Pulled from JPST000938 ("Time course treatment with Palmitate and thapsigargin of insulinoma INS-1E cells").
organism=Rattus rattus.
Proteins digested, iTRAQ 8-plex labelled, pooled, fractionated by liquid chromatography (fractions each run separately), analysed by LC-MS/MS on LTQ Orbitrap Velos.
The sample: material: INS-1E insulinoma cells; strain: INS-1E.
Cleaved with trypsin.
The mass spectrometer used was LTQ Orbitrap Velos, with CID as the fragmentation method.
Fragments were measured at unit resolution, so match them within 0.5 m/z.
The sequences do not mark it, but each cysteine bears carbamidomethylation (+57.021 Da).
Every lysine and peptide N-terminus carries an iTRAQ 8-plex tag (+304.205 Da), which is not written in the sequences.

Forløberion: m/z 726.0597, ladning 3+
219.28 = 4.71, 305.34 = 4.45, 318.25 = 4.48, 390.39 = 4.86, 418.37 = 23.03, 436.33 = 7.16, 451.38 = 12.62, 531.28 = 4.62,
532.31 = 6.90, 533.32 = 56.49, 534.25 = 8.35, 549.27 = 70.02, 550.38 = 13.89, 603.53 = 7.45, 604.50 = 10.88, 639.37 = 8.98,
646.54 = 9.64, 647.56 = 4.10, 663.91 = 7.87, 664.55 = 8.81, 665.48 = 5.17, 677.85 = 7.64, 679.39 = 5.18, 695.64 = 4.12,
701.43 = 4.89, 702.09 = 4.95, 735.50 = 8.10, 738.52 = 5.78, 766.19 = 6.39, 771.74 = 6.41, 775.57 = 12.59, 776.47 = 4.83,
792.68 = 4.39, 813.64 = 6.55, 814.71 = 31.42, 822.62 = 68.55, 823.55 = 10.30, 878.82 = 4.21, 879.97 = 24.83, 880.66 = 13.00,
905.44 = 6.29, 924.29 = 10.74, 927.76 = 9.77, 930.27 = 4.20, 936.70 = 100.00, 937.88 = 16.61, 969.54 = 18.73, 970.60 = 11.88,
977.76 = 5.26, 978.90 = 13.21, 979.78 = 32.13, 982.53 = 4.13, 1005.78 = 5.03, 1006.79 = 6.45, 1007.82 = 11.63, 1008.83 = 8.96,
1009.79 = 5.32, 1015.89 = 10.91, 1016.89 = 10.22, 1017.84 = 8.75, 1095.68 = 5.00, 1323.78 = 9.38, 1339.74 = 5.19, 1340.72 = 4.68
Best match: IDIEKFSADLTCR
Reliability: highly likely
Runners-up: none close
Modified residues: only the fixed ones | Precursor mass error: -11.3 ppm | Explained intensity: 51% | Bond coverage: 9 of 12 | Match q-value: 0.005 | Observed mass: 2175.157 Da | Residues whose order the peaks leave open: F6-S7, T11-R13
Explained peaks:
219.28 = 4.71 (none), 305.34 = 4.45 (none), 318.25 = 4.48 (y2-NH3), 390.39 = 4.86 (a1), 418.37 = 23.03 (b1), 436.33 = 7.16 (y3), 451.38 = 12.62 (none), 531.28 = 4.62 (y4-H2O),
532.31 = 6.90 (y4-NH3), 533.32 = 56.49 (b2), 534.25 = 8.35 (b2+i), 549.27 = 70.02 (y4), 550.38 = 13.89 (y4+i), 603.53 = 7.45 (none), 604.50 = 10.88 (b5^2), 639.37 = 8.98 (none),
646.54 = 9.64 (b3), 647.56 = 4.10 (b3+i), 663.91 = 7.87 (none), 664.55 = 8.81 (y5), 665.48 = 5.17 (none), 677.85 = 7.64 (none), 679.39 = 5.18 (none), 695.64 = 4.12 (none),
701.43 = 4.89 (y9^2), 702.09 = 4.95 (none), 735.50 = 8.10 (y6), 738.52 = 5.78 (none), 766.19 = 6.39 (y10^2), 771.74 = 6.41 (none), 775.57 = 12.59 (b4), 776.47 = 4.83 (b4+i),
792.68 = 4.39 (none), 813.64 = 6.55 (y11-H2O^2), 814.71 = 31.42 (b9^2), 822.62 = 68.55 (y11^2 or y7), 823.55 = 10.30 (none), 878.82 = 4.21 (none), 879.97 = 24.83 (y12^2), 880.66 = 13.00 (none),
905.44 = 6.29 (none), 924.29 = 10.74 (none), 927.76 = 9.77 (none), 930.27 = 4.20 (none), 936.70 = 100.00 (none), 937.88 = 16.61 (none), 969.54 = 18.73 (y8), 970.60 = 11.88 (y8+i),
977.76 = 5.26 (none), 978.90 = 13.21 (none), 979.78 = 32.13 (none), 982.53 = 4.13 (none), 1005.78 = 5.03 (none), 1006.79 = 6.45 (none), 1007.82 = 11.63 (none), 1008.83 = 8.96 (none),
1009.79 = 5.32 (none), 1015.89 = 10.91 (none), 1016.89 = 10.22 (none), 1017.84 = 8.75 (none), 1095.68 = 5.00 (none), 1323.78 = 9.38 (none), 1339.74 = 5.19 (none), 1340.72 = 4.68 (none)